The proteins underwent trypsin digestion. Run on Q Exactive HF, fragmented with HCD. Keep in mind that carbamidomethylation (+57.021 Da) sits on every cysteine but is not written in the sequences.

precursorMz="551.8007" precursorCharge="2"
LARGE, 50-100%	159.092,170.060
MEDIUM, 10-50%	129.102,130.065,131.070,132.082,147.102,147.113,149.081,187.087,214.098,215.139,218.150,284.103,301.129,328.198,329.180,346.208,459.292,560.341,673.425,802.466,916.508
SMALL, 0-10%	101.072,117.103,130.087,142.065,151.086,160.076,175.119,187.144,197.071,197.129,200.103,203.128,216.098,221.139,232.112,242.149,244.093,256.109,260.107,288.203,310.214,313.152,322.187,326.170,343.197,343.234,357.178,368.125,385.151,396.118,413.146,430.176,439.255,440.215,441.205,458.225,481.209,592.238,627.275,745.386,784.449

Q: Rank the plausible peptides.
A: WNELTIQAK
Match confidence: 0.99
Runners-up: none close

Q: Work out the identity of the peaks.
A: 101.072 [imm(Q)]; 129.102 [y1-H2O]; 130.087 [y1-NH3]; 147.113 [y1]; 159.092 [imm(W)]; 187.144 [internal LT-CO]; 197.129 [internal LT-H2O]; 200.103 [internal QA]; 215.139 [internal LT]; 216.098 [internal NE-CO]; 218.150 [y2]; 242.149 [internal IQ]; 244.093 [internal NE]; 284.103 [b2-NH3]; 301.129 [b2]; 328.198 [y3-H2O]; 329.180 [y3-NH3]; 343.197 [internal TIQ]; 346.208 [y3]; 357.178 [internal NEL]; 413.146 [b3-NH3]; 430.176 [b3]; 458.225 [internal NELT]; 459.292 [y4]; 560.341 [y5]; 627.275 [b5-NH3]; 673.425 [y6]; 784.449 [y7-H2O]; 802.466 [y7]; 916.508 [y8]

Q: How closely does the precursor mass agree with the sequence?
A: The deviation from the calculated m/z of 551.7982 is +4.5 ppm.

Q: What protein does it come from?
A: Flagellar radial spoke protein 5 (RSP5, Q27YU7), residues 103 to 111 (not unique: other genes encoding it, 1).